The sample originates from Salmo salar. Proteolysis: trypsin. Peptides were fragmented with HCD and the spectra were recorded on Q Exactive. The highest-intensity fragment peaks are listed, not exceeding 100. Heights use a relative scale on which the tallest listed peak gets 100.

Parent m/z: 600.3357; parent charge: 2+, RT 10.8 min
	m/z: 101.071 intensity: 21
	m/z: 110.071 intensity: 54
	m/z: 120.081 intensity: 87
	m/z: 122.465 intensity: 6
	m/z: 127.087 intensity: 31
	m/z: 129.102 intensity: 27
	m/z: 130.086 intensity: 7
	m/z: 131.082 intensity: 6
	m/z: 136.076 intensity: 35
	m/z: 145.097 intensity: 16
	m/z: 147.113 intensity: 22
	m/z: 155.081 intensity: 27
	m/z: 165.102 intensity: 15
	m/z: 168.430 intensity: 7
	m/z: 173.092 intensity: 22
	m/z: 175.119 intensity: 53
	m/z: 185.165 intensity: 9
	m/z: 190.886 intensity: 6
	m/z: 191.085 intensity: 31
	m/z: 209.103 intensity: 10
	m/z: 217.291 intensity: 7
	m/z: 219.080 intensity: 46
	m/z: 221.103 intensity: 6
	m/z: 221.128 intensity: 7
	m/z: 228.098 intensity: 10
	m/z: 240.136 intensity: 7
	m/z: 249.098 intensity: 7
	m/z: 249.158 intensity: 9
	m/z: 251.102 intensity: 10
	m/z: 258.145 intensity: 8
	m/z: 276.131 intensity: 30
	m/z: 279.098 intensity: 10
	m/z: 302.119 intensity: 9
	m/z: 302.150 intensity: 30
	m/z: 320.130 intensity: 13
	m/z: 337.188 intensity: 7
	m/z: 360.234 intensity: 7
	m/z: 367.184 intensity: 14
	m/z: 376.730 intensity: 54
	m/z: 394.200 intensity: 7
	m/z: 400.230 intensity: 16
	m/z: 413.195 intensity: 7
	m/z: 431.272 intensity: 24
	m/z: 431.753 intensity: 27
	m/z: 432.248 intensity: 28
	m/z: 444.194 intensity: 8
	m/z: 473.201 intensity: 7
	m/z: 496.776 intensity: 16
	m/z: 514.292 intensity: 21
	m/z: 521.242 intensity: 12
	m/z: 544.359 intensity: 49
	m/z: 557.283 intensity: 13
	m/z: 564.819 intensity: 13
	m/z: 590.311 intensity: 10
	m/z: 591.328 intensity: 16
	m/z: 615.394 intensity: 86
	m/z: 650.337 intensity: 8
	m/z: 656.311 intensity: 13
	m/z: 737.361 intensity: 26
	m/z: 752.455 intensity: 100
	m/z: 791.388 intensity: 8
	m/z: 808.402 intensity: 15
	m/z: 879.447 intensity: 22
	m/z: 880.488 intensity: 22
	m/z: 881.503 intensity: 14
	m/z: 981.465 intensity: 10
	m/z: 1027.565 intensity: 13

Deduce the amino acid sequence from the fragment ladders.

The precursor's neutral mass is 1198.657 Da, given m/z 600.3357 and charge 2+.

The y series is read from the C-terminus and starts from water plus a proton (19.018):
y1 175.119: +156.101 = R
y2 360.234: +185.115 = K(+57.02)
y3 431.272: +71.038 = A
y4 544.359: +113.087 = L/I
y5 615.394: +71.035 = A
y6 752.455: +137.061 = H
y8 1027.565: +275.110 = a gap that could be F + Q, or M(+15.99) + Q
Last y ion to MH+: 172.10 = a gap that could be A + T

With a proton (1.007) as the starting point, the b ladder from the N-terminus reads:
b2 173.092: +172.085 = a gap that could be A + T
b ion 656.311: +483.219 = a gap, left open

Sequence with mass gaps: {172.085}{275.110}HALAK[Carbamidomethyl]R. I and L are not distinguished.

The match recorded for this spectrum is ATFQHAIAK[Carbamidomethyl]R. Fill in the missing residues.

- AT: calculated 172.085, observed 172.085
- FQ: calculated 275.127, observed 275.110
Peptide mass: 1198.657 Da (calculated).

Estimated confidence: probable
Peak annotations: imm(Q) (101.071) | imm(H) (110.071) | imm(F) (120.081) | a2 (145.097) | b2-H2O (155.081) | b2 (173.092) | y1 (175.119) | internal HA (209.103) | b3-H2O (302.150) | y2 (360.234) | y6++ (376.730) | internal FQH (413.195) | y3 (431.272) | y7-NH3++ (432.248) | y8++ (514.292) | y4 (544.359) | y9++ (564.819) | p-H2O++ (591.328) | y5 (615.394) | b6 (656.311) | y6 (752.455) | y8 (1027.565)